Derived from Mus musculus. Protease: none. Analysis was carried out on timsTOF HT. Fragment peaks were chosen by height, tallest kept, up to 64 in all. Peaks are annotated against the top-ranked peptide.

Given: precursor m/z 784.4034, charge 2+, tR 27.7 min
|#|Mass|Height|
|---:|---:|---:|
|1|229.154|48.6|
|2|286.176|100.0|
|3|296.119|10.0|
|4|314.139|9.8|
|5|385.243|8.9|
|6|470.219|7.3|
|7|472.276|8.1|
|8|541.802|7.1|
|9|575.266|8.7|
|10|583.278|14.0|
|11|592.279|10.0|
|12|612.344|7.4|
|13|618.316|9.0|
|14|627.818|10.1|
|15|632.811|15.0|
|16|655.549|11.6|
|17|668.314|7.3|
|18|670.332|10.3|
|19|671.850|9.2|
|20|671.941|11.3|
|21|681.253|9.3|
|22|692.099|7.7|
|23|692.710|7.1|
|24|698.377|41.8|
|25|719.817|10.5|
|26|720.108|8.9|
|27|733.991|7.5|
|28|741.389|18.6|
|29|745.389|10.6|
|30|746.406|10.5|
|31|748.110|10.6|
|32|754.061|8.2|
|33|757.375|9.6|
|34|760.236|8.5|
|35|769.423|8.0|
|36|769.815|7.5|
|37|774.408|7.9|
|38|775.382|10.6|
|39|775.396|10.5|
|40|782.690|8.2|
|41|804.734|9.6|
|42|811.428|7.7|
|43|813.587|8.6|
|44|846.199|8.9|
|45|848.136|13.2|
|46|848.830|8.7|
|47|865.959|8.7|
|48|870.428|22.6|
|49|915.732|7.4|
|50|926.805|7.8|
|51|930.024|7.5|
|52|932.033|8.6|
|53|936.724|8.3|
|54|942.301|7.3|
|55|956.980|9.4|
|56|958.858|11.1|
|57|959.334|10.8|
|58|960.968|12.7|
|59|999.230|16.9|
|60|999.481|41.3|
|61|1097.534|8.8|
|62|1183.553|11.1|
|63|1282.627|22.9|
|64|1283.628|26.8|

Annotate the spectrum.
  229.15 y2 +PL
  286.18 y3 +G
  385.24 y4 +V
  472.28 y5 +S
  698.38 y7 +PE
  612.34 b6
  741.39 b7 +E
  870.43 b8 +E
  1183.55 b11 +PES
  592.28 b11(2+)
  1282.63 b12 +V
  670.33 b13(2+) +G
  583.28 b11-H2O(2+)
  632.81 b12-H2O(2+)
  775.40 parent-H2O(2+)
  1283.63 b12 iso1

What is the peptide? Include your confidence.
RVGGLEEEPESVGPL
Match confidence: firm, 99%
Lower-ranked matches: -

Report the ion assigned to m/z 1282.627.
The identity of the m/z 1282.627 peak is b12: the first 12 residues (RVGGLEEEPESV), charge 1+.

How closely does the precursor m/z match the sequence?
Error +2.1 ppm vs. calculated m/z 784.4018.

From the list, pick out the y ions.
y2, y3, y4, y5 and y7.